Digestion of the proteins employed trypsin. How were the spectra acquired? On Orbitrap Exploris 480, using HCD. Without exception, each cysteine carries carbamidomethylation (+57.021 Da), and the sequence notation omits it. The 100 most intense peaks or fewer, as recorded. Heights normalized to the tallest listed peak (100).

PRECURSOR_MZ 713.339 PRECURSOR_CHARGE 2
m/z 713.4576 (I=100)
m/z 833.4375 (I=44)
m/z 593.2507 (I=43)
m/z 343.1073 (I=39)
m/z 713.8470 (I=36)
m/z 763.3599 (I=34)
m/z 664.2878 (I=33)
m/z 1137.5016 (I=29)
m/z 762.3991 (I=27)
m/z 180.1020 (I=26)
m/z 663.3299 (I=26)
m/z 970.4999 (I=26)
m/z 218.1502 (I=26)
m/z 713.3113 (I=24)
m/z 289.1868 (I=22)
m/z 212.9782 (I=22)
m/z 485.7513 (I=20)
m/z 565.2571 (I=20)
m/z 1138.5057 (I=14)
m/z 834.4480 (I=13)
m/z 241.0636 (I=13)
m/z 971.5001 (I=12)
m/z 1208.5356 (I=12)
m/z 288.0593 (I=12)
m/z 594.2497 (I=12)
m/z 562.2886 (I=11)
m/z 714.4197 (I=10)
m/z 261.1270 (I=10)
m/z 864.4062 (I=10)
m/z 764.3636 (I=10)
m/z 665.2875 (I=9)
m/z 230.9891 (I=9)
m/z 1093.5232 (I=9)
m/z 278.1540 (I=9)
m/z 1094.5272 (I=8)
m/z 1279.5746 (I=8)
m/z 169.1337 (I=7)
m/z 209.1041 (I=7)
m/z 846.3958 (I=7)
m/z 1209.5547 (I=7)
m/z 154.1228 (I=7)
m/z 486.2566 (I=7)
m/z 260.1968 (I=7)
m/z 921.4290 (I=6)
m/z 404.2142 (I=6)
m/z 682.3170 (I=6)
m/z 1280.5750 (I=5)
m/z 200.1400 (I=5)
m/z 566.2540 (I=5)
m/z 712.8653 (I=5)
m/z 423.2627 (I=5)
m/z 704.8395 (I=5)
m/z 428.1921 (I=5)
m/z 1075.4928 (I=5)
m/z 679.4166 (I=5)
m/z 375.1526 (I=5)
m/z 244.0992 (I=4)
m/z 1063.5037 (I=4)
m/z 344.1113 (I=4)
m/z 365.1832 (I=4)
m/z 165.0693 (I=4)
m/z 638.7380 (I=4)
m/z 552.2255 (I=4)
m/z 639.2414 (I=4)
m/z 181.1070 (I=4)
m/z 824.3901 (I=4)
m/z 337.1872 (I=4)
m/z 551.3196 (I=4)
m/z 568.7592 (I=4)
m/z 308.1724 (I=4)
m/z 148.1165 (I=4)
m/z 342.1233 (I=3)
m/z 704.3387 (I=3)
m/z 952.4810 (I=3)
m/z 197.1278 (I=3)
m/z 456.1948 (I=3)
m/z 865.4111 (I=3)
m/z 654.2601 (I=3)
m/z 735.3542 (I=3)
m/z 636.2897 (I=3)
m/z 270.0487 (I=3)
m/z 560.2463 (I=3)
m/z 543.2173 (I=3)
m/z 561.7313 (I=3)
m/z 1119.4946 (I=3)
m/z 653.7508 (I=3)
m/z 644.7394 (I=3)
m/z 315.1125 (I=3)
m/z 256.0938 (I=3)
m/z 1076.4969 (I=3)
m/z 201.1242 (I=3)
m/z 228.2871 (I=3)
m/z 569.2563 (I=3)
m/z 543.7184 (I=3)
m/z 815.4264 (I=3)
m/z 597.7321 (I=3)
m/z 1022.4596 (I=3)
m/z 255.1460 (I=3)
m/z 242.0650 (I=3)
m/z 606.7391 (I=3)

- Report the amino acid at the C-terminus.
  K, that is, lysine.

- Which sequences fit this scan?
  [-17.0265]-QACIHAVTGTDAAK, 90%

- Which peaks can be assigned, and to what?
  218.15	y2
289.19	y3
404.21	y4
562.29	y6
663.33	y7
762.40	y8
833.44	y9
970.50	y10
485.75	y10++
343.11	b3
456.19	b4
593.25	b5
664.29	b6
763.36	b7
864.41	b8
921.43	b9
1137.50	b11
1208.54	b12
1279.57	b13
200.14	y2-H2O
201.12	y2-NH3
815.43	y9-H2O
952.48	y10-H2O
846.40	b8-H2O
1119.49	b11-H2O
560.25	b11-H2O++
315.11	a3
565.26	a5
636.29	a6
704.34	parent-H2O++
181.11	int(HA-CO)
209.10	int(HA)
308.17	int(HAV)
375.15	int(TGTD)
344.11	b3 isotope
486.26	y10++ isotope
594.25	b5 isotope
665.29	b6 isotope
704.84	parent-H2O++ isotope
764.36	b7 isotope
834.45	y9 isotope
865.41	b8 isotope
971.50	y10 isotope
1138.51	b11 isotope
1280.58	b13 isotope